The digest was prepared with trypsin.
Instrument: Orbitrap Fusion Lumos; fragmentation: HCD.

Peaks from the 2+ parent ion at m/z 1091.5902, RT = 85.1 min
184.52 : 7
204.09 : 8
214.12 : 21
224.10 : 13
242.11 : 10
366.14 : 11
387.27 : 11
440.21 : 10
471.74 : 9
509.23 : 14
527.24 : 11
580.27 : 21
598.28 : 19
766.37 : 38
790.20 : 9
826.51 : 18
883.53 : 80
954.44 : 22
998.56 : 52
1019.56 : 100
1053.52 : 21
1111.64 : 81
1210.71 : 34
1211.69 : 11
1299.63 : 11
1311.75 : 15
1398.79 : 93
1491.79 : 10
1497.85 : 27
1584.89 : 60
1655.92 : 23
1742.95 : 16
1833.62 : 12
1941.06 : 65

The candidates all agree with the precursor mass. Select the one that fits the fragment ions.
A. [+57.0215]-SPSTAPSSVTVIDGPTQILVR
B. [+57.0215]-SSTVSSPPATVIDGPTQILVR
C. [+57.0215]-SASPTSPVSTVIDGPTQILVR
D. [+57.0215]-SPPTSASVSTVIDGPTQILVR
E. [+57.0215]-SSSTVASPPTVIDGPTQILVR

D

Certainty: fairly high
Ions assigned: 1019.56: y20(2+); 1398.79: y13; 1111.64: y10; 883.53: y8; 1941.06: y19; 1584.89: y15; 998.56: y9; 766.37: b8-H2O; 1210.71: y11; 1497.85: y14; 1655.92: y16; 954.44: b10-H2O; 214.12: a2; 1053.52: b11-H2O; 580.27: b6-H2O; 598.28: b6; 826.51: y7; 1742.95: y17; 1311.75: y12; 509.23: b5-H2O; 224.10: b2-H2O; 1299.63: b13; 527.24: b5; 387.27: y3; 242.11: b2; 440.21: b4